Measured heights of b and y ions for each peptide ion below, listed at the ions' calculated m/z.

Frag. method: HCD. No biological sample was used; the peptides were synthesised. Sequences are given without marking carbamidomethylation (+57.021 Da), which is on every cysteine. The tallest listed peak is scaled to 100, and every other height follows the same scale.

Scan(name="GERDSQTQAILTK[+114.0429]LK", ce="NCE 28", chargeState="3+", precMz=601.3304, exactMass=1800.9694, mz=np.array([147.113, 187.071, 260.197, 337.149, 343.172, 358.737, 387.672, 415.279, 451.702, 458.199, 487.220, 502.335, 543.762, 545.231, 600.304, 603.382, 650.828, 673.290, 716.466, 774.338, 829.551, 900.588, 902.396, 973.433, 1028.646, 1086.517, 1129.694, 1199.601]), abundance=np.array([6, 2, 7, 3, 1, 4, 9, 6, 16, 2, 39, 16, 8, 2, 3, 66, 1, 25, 100, 16, 44, 50, 13, 44, 6, 12, 1, 1]), label=["y1", "b2", "y2", "b6++", "b3", "y5++", "b7++", "y6++", "b8++", "b4", "b9++", "y3", "b10++", "b5", "b11++", "y4", "b12++", "b6", "y5", "b7", "y6", "y7", "b8", "b9", "y8", "b10", "y9", "b11"])

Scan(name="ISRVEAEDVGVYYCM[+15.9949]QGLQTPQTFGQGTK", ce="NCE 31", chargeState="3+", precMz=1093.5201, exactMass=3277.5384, mz=np.array([147.113, 248.160, 305.182, 357.224, 433.241, 482.248, 490.262, 532.772, 585.336, 637.330, 738.378, 785.415, 866.437, 899.417, 900.442, 963.489, 999.511, 1056.532, 1062.480, 1064.537, 1155.600, 1192.596, 1305.680, 1318.664, 1362.701, 1481.727, 1490.760, 1641.758, 1797.826]), abundance=np.array([7, 4, 19, 4, 5, 7, 38, 4, 11, 21, 29, 10, 7, 3, 49, 100, 15, 29, 4, 38, 48, 12, 6, 25, 13, 16, 5, 5, 3]), label=["y1", "y2", "y3", "b3", "y4", "y9++", "y5", "y10++", "b5", "y6", "y7", "b7", "y8", "y16++", "b8", "y9", "b9", "b10", "y18++", "y10", "b11", "y11", "y12", "b12", "y13", "b13", "y14", "b14", "y16"])

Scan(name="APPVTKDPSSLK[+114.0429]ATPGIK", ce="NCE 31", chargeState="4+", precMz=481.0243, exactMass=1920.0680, mz=np.array([147.113, 169.097, 207.639, 260.197, 317.218, 414.271, 414.751, 471.293, 503.275, 515.319, 585.000, 586.356, 606.851, 617.351, 664.364, 709.388, 728.412, 778.936, 828.494, 941.578, 1028.610, 1212.695]), abundance=np.array([29, 60, 9, 8, 8, 100, 18, 13, 6, 36, 55, 67, 47, 16, 12, 6, 11, 37, 39, 5, 6, 7]), label=["y1", "b2", "y4++", "y2", "y3", "y4", "y7++", "y8++", "b14+++", "y5", "y16+++", "y6", "y11++", "y17+++", "y12++", "b7", "y13++", "y14++", "y7", "y8", "y9", "y11"])

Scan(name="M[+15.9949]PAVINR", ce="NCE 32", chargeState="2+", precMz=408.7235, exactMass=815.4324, mz=np.array([175.119, 245.095, 289.162, 316.133, 335.206, 402.246, 501.314, 572.352, 669.404]), abundance=np.array([60, 21, 31, 12, 30, 68, 85, 100, 80]), label=["y1", "b2", "y2", "b3", "y6++", "y3", "y4", "y5", "y6"])

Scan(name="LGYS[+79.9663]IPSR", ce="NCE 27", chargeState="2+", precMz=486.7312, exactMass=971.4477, mz=np.array([171.113, 175.119, 262.151, 334.176, 359.204, 401.678, 430.189, 472.288, 639.286, 802.349, 859.371]), abundance=np.array([18, 14, 6, 5, 100, 20, 6, 23, 22, 4, 39]), label=["b2", "y1", "y2", "b3", "y3", "y6++", "y7++", "y4", "y5", "y6", "y7"])

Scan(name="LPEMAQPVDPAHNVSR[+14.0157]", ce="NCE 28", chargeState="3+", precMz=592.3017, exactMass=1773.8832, mz=np.array([189.135, 211.144, 313.672, 340.187, 349.191, 375.235, 397.717, 455.230, 471.227, 489.278, 542.264, 553.291, 617.320, 626.337, 652.839, 670.323, 718.359, 782.880, 794.427, 831.407, 909.454, 981.471, 1105.575]), abundance=np.array([6, 12, 33, 11, 3, 3, 86, 18, 4, 21, 8, 100, 6, 16, 25, 26, 29, 30, 41, 21, 19, 16, 31]), label=["y1", "b2", "y5++", "b3", "y6++", "y3", "y7++", "y8++", "b4", "y4", "b5", "y10++", "y11++", "y5", "y12++", "b6", "y13++", "y14++", "y7", "y15++", "y8", "b9", "y10"])